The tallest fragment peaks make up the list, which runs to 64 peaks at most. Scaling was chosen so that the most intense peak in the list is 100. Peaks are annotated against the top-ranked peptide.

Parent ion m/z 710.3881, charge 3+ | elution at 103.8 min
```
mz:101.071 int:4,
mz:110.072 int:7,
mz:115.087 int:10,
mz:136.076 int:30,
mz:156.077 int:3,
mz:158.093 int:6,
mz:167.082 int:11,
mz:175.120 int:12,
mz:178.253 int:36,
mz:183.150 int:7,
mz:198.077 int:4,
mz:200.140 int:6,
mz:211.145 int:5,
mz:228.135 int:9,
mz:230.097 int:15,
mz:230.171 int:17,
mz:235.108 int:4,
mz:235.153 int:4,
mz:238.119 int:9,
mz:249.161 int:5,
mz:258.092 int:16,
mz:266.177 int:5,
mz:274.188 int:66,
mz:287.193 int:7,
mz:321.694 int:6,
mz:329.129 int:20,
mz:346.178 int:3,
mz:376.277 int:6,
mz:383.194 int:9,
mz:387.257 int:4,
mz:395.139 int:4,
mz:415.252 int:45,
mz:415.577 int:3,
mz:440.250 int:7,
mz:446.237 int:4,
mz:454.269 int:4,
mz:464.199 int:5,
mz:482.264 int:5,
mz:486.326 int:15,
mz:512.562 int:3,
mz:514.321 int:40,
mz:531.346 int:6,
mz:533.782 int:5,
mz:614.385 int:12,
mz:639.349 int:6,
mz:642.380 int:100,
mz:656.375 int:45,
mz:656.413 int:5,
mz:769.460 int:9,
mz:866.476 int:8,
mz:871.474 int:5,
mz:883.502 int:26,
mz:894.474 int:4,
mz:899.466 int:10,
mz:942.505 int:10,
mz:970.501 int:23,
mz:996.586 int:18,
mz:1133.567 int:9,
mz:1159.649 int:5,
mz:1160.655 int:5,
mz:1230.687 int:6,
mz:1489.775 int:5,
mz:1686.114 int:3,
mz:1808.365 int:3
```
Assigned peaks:
immonium Q 101.07
immonium Y 136.08
y1-NH3+ 158.09
y1+ 175.12
internal-IP-CO 183.15
internal-QV-CO 200.14
internal-IP 211.15
internal-QV 228.14
internal-PC(cam)-CO 230.10
intact tag 230.17
internal-AY 235.11
internal-PC(cam) 258.09
y2+ 274.19
b1+ 287.19
internal-PC(cam)A 329.13
internal-PLGD 383.19
a2+ 387.26
internal-C(cam)AY 395.14
b2+ 415.25
y4+ 446.24
internal-PLGDV 482.26
a3+ 486.33
b3+ 514.32
a4+ 614.39
y6-NH3+ 639.35
b4+ 642.38
y6+ 656.38
y7+ 769.46
y8-NH3+ 866.48
a6+ 871.47
y8+ 883.50
b6+ 899.47
a7+ 942.51
b7+ 970.50
y9+ 996.59
b8+ 1133.57
y10+ 1159.65
y10+ 13C 1160.66
y11+ 1230.69
Rank 1: (tmt)-GQVQPC(cam)AYLNIPLGDVR, secure, 99%
Mods: a TMT 6/10/11-plex tag on the N-terminus and carbamidomethylation on C6 | Formula: C91[13C]4H154N25[15N]O27S | Matched intensity: 80% | Backbone bonds with an ion: 13 of 16 | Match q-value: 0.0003 | Organism: Desulfitobacterium hafniense | Observed mass: 2128.142 Da

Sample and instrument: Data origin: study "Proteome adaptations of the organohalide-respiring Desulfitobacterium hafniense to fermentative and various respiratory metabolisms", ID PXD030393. The origin of the sample is Desulfitobacterium hafniense DCB-2. Sample details: strain: DCB-2; material: cells; extract: OFF-Gel peptide fraction; fraction: 05. The digesting enzyme was trypsin. Instrument used: Orbitrap Fusion Lumos. Fragmentation used: HCD.